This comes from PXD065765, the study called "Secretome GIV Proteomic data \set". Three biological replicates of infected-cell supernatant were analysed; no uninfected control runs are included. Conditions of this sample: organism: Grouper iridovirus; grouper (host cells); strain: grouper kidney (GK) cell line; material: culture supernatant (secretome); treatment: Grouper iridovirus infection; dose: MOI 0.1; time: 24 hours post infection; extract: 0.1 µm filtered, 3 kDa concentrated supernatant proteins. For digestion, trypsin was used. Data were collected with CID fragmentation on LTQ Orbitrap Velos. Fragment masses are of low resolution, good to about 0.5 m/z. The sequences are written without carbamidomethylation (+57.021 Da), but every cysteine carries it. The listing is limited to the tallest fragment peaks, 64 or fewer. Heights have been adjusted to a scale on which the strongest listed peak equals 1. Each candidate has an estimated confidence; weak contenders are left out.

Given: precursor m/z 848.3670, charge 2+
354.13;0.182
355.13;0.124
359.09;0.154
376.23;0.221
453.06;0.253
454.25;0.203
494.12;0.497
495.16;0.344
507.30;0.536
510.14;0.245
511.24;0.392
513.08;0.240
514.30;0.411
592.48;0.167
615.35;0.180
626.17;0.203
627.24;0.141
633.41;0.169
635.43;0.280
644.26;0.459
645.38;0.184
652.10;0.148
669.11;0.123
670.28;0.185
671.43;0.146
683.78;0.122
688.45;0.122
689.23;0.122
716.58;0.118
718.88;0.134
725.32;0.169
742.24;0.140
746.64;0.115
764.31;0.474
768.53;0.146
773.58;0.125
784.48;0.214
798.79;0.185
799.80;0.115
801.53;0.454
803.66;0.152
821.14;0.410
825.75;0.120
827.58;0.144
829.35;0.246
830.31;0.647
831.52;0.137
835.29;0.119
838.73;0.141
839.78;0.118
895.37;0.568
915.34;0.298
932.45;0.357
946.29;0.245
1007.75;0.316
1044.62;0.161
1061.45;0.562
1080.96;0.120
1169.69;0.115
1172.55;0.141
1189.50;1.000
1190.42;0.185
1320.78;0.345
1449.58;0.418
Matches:
1) AAPFNNWMEGAMEDL 99%
Formula: C74H106N18O24S2
Precursor error: +7.4 ppm
Matched intensity: 35%
Precursor neutral mass: 1694.719 Da
Residues the ladder does not order: A1-N6, G10-A11, D14-L15
Labelled peaks:
354.13;0.182 (unassigned)
355.13;0.124 (unassigned)
359.09;0.154 (unassigned)
376.23;0.221 (y3)
453.06;0.253 (unassigned)
454.25;0.203 (unassigned)
494.12;0.497 (unassigned)
495.16;0.344 (unassigned)
507.30;0.536 (y4)
510.14;0.245 (unassigned)
511.24;0.392 (unassigned)
513.08;0.240 (unassigned)
514.30;0.411 (unassigned)
592.48;0.167 (unassigned)
615.35;0.180 (b6)
626.17;0.203 (unassigned)
627.24;0.141 (unassigned)
633.41;0.169 (unassigned)
635.43;0.280 (y6)
644.26;0.459 (unassigned)
645.38;0.184 (unassigned)
652.10;0.148 (unassigned)
669.11;0.123 (unassigned)
670.28;0.185 (unassigned)
671.43;0.146 (unassigned)
683.78;0.122 (unassigned)
688.45;0.122 (unassigned)
689.23;0.122 (unassigned)
716.58;0.118 (unassigned)
718.88;0.134 (unassigned)
725.32;0.169 (unassigned)
742.24;0.140 (unassigned)
746.64;0.115 (unassigned)
764.31;0.474 (y7)
768.53;0.146 (unassigned)
773.58;0.125 (unassigned)
784.48;0.214 (unassigned)
798.79;0.185 (unassigned)
799.80;0.115 (unassigned)
801.53;0.454 (b7)
803.66;0.152 (unassigned)
821.14;0.410 (unassigned)
825.75;0.120 (unassigned)
827.58;0.144 (unassigned)
829.35;0.246 (unassigned)
830.31;0.647 (unassigned)
831.52;0.137 (unassigned)
835.29;0.119 (unassigned)
838.73;0.141 (unassigned)
839.78;0.118 (unassigned)
895.37;0.568 (y8)
915.34;0.298 (b8-NH3)
932.45;0.357 (b8)
946.29;0.245 (unassigned)
1007.75;0.316 (unassigned)
1044.62;0.161 (unassigned)
1061.45;0.562 (b9)
1080.96;0.120 (unassigned)
1169.69;0.115 (unassigned)
1172.55;0.141 (b11-NH3)
1189.50;1.000 (b11)
1190.42;0.185 (b11+i)
1320.78;0.345 (unassigned)
1449.58;0.418 (b13)